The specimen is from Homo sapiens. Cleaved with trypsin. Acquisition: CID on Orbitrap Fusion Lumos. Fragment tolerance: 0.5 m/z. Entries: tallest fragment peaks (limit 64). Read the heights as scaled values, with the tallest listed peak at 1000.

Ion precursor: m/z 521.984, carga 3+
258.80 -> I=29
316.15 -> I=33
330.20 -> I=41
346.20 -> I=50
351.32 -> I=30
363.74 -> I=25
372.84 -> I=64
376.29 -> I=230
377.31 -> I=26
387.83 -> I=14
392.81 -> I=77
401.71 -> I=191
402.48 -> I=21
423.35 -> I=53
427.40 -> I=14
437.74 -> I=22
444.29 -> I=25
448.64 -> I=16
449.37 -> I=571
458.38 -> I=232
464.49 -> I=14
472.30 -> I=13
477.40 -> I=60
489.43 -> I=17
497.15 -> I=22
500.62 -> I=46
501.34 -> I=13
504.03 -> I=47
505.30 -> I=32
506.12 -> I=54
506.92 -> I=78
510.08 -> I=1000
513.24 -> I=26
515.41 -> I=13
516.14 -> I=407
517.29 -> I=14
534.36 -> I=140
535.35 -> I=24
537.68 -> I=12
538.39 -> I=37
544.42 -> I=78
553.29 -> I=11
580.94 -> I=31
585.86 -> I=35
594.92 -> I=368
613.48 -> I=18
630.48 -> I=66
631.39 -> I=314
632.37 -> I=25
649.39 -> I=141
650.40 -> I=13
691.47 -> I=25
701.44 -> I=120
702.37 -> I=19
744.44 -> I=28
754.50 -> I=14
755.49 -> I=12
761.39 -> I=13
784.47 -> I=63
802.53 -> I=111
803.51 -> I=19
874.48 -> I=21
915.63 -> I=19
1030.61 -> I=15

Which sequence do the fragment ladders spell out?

Precursor neutral mass is 1562.930 Da (m/z 521.984, charge state 3+).

Here is the y series, read from the C-terminus and starting from water plus a proton (19.018):
y1 376.29: +357.27 = K(+229.16)
y2 477.40: +101.11 = T
y3 534.36: +56.96 = G
y4 649.39: +115.03 = D
Remainder from the last y ion to MH+: 914.55 = residues not identified by this step

Series: b; read from: N-terminus; start: a proton (1.007):
b2 444.29: +443.28 = a gap consistent with D + V, or L/I + T, after taking off the terminal +229.16
b(n) 630.48: +186.19 = a gap consistent with W, or A + D, or E + G, or S + V
b(n) 701.44: +70.96 = A
b(n) 802.53: +101.09 = T
b(n) 915.63: +113.10 = L/I
b(n) 1030.61: +114.98 = D
MH+ less water exceeds the last b ion by 515.32, corresponding to residues not identified by this step

The steps fix [443.28 Da][186.19 Da]ATLDGTK(+229.16), where a mass stands for residues that they leave open. Any L could be I.

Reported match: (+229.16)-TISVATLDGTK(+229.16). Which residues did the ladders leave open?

443.28: (+229.16)-TI, 443.295 by calculation
186.19: SV, 186.100 by calculation
The whole peptide comes to 1562.929 Da, against 1562.930 measured.

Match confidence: secure
Peak identities: 449.37 b7-H2O²⁺, 594.92 b10²⁺, 631.39 y4-H2O, 458.38 b7²⁺, 376.29 y1, 401.71 b6²⁺, 649.39 y4, 534.36 y3, 701.44 b5, 802.53 b6, 544.42 b9²⁺, 392.81 b6-H2O²⁺, 630.48 b4, 784.47 b6-H2O, 477.40 y2, 585.86 b10-H2O²⁺, 351.32 b5²⁺, 744.44 y5-H2O, 377.31 y1+i, 444.29 b2, 803.51 b6+i, 915.63 b7, 702.37 b5+i, 1030.61 b8, 650.40 y4+i